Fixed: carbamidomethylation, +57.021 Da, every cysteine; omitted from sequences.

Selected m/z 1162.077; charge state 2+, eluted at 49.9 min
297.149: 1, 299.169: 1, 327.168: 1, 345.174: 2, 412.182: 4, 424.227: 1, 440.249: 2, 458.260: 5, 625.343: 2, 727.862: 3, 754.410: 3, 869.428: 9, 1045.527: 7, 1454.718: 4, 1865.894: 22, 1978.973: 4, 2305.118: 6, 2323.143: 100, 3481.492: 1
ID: SASVIPAQDPPSQPGTNLESTAR
Match probability: 0.60
Ion assignments:
- 1045.53: y10
- 1454.72: y14
- 727.86: y14^2+
- 1865.89: y18
- 1978.97: y19
- 345.17: b4
- 458.26: b5
- 754.41: b8
- 869.43: b9
- 327.17: b4-18
- 440.25: b5-18
- 2323.14: parent
- 412.18: internal-PAQD

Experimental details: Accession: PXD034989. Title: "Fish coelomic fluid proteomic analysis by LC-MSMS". The digest was prepared with trypsin. The data come from timsTOF Pro.